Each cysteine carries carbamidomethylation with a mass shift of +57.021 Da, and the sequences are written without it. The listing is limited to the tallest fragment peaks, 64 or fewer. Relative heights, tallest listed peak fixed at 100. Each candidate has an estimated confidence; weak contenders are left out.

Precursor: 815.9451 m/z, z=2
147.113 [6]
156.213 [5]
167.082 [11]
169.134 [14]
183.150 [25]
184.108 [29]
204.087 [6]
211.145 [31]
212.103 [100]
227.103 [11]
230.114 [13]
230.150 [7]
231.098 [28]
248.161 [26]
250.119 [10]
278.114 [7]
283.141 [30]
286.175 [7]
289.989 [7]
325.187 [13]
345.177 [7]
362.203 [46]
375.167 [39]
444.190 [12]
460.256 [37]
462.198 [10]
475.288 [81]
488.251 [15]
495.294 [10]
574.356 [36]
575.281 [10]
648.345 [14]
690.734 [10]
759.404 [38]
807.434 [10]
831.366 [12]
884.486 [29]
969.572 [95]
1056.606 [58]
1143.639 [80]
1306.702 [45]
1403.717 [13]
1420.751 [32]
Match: LPNYSSPNALVLNTK
Confidence: 99%
Modified residues: none; Elemental formula: C73H119N19O23; Calculated mass: 1629.8726 Da; Precursor error: +1.9 ppm; Explained intensity: 84%; Protein: Piezo-type mechanosensitive ion channel component 1 (Piezo1, E2JF22); Observed mass: 1629.876 Da
Marked peaks:
  147.113 y1
  183.150 a2
  184.108 int(PN-CO)
  211.145 b2
  212.103 int(PN)
  230.150 y2-H2O
  248.161 y2
  250.119 int(NY-CO)
  278.114 int(NY)
  283.141 int(PNA)
  325.187 b3
  345.177 y3-NH3
  362.203 y3
  375.167 int(PNY)
  460.256 a4
  462.198 int(PNYS)
  475.288 y4
  488.251 b4
  495.294 int(PNALV)
  574.356 y5
  575.281 b5
  759.404 y14++
  807.434 parent-NH3++
  969.572 y9
  1056.606 y10
  1143.639 y11
  1306.702 y12
  1403.717 y13-NH3
  1420.751 y13

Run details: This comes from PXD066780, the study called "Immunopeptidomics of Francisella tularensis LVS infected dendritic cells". Take into account that no protease digestion was applied to these peptides. The instrument used was Q Exactive.